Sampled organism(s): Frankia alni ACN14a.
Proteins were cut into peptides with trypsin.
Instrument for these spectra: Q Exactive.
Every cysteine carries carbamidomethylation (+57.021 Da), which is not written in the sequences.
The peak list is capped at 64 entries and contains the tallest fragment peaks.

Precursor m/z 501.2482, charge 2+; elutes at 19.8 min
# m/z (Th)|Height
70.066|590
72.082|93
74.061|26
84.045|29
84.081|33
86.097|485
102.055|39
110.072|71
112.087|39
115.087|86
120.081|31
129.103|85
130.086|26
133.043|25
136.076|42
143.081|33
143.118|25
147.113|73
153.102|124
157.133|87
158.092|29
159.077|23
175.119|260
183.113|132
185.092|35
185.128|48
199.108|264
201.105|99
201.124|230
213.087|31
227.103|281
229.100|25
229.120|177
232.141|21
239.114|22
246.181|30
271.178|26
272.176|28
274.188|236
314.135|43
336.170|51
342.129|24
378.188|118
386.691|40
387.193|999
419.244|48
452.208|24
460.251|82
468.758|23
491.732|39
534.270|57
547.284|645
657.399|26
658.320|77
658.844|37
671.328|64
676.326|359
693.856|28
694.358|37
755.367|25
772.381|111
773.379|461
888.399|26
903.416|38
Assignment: IDPESGEVR
ID confidence: very strong
Other possibilities: none found
Modified residues: none
Molecular formula: C41H68N12O17
Theoretical neutral mass: 1000.4825 Da
Backbone bonds with an ion: 7 of 8
Source protein: Protein GrpE (grpE, Q0RBC3)
Measured neutral mass: 1000.482 Da
Assigned peaks: imm P at 70.07, imm V at 72.08, imm E-H2O at 84.05, imm L/I at 86.10, imm E at 102.06, imm R-NH3 at 112.09, y1-NH3 at 158.09, y1 at 175.12, int(DP-CO) at 185.09, int(PE-CO) at 199.11, a2 at 201.12, int(DP) at 213.09, int(PE) at 227.10, b2 at 229.12, y2 at 274.19, int(PES) at 314.14, int(DPE) at 342.13, y7-H2O++ at 378.19, y7++ at 387.19, y4 at 460.25, y5 at 547.28, y6-H2O at 658.32, y6 at 676.33, y7-H2O at 755.37, y7 at 773.38, y8 at 888.40